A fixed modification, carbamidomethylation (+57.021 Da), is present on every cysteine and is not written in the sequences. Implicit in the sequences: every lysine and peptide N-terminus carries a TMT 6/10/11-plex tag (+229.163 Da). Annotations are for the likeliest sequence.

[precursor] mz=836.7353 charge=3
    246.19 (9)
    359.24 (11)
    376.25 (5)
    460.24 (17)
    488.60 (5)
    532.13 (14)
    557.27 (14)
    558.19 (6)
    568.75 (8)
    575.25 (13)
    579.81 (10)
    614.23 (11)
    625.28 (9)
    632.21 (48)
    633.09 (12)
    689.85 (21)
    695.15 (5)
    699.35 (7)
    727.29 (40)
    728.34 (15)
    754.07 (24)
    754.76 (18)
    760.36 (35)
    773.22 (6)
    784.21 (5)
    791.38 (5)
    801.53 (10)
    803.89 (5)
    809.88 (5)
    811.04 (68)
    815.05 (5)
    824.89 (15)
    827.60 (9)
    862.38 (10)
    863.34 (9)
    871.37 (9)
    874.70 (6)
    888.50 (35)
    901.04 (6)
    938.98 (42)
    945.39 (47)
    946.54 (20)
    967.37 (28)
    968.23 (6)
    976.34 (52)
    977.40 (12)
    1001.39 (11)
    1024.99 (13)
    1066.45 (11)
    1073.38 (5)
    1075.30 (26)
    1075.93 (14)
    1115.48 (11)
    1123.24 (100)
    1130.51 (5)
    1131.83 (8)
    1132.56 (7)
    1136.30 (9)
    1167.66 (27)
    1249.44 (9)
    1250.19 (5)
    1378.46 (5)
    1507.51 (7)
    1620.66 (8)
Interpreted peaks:
  246.19 y2
  359.24 y3
  460.24 y4
  575.25 y5
  760.36 y7
  888.50 y8
  1001.39 y9
  1130.51 y10
  976.34 b7
  1136.30 b8
  568.75 b8 2+
  1249.44 b9
  625.28 b9 2+
  1378.46 b10
  689.85 b10 2+
  1507.51 b11
  754.76 b11 2+
  1620.66 b12
  811.04 b12 2+
  874.70 b13 2+
  967.37 b15 2+
  1024.99 b16 2+
  1075.30 b17 2+
  1131.83 b18 2+
  1167.66 b19 2+
  871.37 y8-NH3
  1073.38 y19-H2O 2+
  1066.45 b17-H2O 2+
  1123.24 b18-H2O 2+
  614.23 b4-H2O or y6-H2O
  632.21 b4 or y6
  938.98 y16 2+ or b14 2+
  977.40 b7 isotope
ID: DTGECAICLEELQQGDTIAR
Match probability: 99%
Alternatives: n/a
Modifications: only the fixed ones | Calculated monoisotopic mass: 2507.1835 Da | Mass error: +0.2 ppm | Explained intensity: 66% | Bond coverage: 12 of 19 | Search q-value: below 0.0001 | Protein: E3 ubiquitin-protein ligase ZNRF2 (Znrf2, Q71FD5) | Position in protein: 191-210 | Observed mass: 2507.184 Da | Residues the ladder does not order: D1-I7, Q14-G15

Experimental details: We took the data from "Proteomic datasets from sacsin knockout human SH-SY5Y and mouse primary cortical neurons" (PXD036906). The sample material stems from Mus musculus. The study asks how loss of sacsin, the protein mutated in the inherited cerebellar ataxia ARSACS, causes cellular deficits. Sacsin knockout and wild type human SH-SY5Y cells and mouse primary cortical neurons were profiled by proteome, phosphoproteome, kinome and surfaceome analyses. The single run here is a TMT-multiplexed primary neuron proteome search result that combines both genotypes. Cleavage enzyme: trypsin. Method used for fragmentation: CID. MS2 resolution: low (0.5 m/z tolerance).